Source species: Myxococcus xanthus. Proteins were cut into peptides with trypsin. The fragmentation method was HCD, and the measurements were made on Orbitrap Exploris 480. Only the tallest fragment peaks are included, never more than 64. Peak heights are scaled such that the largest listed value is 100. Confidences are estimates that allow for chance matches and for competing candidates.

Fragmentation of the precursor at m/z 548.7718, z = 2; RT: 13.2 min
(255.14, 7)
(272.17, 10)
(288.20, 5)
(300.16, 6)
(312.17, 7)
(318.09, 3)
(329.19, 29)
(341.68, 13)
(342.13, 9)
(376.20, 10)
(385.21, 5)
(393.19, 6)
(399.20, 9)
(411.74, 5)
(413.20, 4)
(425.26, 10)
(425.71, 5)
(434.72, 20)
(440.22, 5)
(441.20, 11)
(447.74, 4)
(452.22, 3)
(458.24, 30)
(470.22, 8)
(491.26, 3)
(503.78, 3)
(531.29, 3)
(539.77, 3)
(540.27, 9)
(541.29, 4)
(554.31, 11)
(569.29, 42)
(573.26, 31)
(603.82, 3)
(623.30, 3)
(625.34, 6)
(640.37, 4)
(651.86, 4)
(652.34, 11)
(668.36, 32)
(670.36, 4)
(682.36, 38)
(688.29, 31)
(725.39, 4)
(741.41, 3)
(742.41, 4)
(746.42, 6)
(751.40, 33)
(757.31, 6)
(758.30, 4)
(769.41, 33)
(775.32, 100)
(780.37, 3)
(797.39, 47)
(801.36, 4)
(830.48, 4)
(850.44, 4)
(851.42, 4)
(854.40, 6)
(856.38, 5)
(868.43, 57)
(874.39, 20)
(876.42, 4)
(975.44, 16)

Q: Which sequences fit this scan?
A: DLADGAEHLR
Match confidence: very strong, 99%

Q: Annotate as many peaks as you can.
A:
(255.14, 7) ?
(272.17, 10) ?
(288.20, 5) y_2
(300.16, 6) b_3
(312.17, 7) ?
(318.09, 3) ?
(329.19, 29) ?
(341.68, 13) y_6++
(342.13, 9) ?
(376.20, 10) ?
(385.21, 5) ?
(393.19, 6) ?
(399.20, 9) y_7++
(411.74, 5) ?
(413.20, 4) ?
(425.26, 10) y_3
(425.71, 5) y_8-H2O++
(434.72, 20) y_8++
(440.22, 5) ?
(441.20, 11) ?
(447.74, 4) ?
(452.22, 3) ?
(458.24, 30) ?
(470.22, 8) ?
(491.26, 3) y_9++
(503.78, 3) ?
(531.29, 3) ?
(539.77, 3) precursor-H2O++
(540.27, 9) precursor-NH3++
(541.29, 4) ?
(554.31, 11) y_4
(569.29, 42) ?
(573.26, 31) ?
(603.82, 3) ?
(623.30, 3) ?
(625.34, 6) y_5
(640.37, 4) ?
(651.86, 4) ?
(652.34, 11) ?
(668.36, 32) ?
(670.36, 4) ?
(682.36, 38) y_6
(688.29, 31) ?
(725.39, 4) ?
(741.41, 3) ?
(742.41, 4) ?
(746.42, 6) ?
(751.40, 33) ?
(757.31, 6) ?
(758.30, 4) ?
(769.41, 33) ?
(775.32, 100) ?
(780.37, 3) ?
(797.39, 47) y_7
(801.36, 4) ?
(830.48, 4) ?
(850.44, 4) ?
(851.42, 4) ?
(854.40, 6) ?
(856.38, 5) ?
(868.43, 57) y_8
(874.39, 20) ?
(876.42, 4) ?
(975.44, 16) ?
Further peaks fit a co-eluting peptide: KPEDVVTVSDDEGPR (3+), giving 272.17: y_2; 329.19: y_3; 458.24: y_4; 470.22: b_4; 569.29: b_5; 573.26: y_5; 668.36: b_6; 688.29: y_6; 769.41: b_7; 775.32: y_7; 874.39: y_8; 975.44: y_9